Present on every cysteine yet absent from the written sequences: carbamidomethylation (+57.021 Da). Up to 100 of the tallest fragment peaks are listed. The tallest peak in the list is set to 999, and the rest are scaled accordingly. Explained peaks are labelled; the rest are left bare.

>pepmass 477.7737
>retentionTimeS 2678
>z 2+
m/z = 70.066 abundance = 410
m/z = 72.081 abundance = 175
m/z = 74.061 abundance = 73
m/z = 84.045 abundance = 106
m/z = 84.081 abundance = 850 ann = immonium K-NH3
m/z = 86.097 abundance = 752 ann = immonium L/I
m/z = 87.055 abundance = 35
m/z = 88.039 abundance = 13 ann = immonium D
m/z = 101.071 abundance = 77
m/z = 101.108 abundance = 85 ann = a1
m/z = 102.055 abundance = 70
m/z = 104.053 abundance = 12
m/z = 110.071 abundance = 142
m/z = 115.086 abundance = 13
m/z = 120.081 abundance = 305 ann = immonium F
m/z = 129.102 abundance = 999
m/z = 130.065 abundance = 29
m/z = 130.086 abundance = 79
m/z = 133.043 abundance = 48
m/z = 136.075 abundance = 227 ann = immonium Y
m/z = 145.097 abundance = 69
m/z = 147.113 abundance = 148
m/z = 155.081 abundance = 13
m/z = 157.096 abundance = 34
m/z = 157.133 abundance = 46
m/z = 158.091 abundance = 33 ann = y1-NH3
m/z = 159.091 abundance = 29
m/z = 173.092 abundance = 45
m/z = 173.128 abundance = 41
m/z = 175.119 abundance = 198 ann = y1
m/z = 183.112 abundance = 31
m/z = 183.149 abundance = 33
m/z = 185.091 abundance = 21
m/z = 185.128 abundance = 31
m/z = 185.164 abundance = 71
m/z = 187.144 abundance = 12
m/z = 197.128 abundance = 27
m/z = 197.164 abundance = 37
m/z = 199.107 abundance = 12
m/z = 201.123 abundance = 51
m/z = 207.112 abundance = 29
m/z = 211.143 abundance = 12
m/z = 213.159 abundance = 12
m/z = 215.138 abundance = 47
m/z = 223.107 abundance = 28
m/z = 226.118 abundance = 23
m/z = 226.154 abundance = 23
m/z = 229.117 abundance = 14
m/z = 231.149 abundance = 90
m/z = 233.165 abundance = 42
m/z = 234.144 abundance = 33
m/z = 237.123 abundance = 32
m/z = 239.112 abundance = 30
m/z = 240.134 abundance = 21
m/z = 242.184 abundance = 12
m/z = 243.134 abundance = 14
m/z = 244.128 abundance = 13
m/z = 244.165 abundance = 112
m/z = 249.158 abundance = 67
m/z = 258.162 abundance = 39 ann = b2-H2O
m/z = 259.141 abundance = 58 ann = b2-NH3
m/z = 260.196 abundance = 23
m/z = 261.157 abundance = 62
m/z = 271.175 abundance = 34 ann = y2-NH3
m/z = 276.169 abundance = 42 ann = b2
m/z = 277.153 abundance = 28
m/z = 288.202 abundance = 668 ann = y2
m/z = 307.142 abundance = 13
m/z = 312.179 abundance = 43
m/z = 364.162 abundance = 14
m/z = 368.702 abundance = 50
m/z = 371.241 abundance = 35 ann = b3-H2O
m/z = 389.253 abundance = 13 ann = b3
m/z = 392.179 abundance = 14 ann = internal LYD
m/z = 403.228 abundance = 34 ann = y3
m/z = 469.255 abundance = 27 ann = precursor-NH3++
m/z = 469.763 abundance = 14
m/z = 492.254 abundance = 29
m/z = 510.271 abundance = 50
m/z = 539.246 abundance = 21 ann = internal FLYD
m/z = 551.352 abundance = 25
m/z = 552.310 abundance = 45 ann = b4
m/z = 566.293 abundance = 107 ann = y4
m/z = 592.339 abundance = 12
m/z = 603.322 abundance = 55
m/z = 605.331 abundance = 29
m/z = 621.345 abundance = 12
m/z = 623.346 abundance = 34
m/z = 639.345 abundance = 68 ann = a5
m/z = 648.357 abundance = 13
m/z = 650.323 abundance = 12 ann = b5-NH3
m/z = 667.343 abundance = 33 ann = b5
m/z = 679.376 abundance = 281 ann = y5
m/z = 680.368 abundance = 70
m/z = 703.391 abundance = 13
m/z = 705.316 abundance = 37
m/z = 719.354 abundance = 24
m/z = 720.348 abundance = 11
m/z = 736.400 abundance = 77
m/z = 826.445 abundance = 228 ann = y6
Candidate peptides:
#1 KFLYDLR: high
Mods: none
Molecular formula: C46H71N11O11
Mass error: -0.6 ppm
Share of listed intensity explained: 49%
Backbone bonds with an ion: 6 of 6

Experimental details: The analysed material came from Nasonia vitripennis. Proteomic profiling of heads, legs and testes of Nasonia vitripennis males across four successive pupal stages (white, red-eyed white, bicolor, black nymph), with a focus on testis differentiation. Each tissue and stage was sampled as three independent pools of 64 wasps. Digest: trypsin. These spectra were measured on Q Exactive HF.